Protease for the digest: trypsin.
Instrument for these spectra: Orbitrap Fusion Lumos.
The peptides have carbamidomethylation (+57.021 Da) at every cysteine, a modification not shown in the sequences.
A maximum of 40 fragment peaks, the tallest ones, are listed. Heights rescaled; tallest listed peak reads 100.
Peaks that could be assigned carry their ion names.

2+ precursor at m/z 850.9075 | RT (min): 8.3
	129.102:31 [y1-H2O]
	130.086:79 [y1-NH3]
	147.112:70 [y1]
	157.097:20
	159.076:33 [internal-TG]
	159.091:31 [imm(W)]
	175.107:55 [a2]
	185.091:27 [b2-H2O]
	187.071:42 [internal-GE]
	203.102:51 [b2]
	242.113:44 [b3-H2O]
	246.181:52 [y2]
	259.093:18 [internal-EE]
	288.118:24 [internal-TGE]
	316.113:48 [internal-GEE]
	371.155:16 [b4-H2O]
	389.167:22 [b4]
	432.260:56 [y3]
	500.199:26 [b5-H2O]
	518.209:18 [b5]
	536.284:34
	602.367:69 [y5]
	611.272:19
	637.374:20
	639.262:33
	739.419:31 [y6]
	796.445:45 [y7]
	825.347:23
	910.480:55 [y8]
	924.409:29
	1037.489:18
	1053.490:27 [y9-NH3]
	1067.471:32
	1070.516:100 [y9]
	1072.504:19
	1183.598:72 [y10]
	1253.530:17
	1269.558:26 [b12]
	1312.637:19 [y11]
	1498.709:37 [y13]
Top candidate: TTGEELCNGHGLWVK (confident, 99%)
Modified residues: only the fixed ones
Precursor mass error: +1.0 ppm
Cleavages seen: 11 of 14
Order taken from the database: G3-E4, G11-L12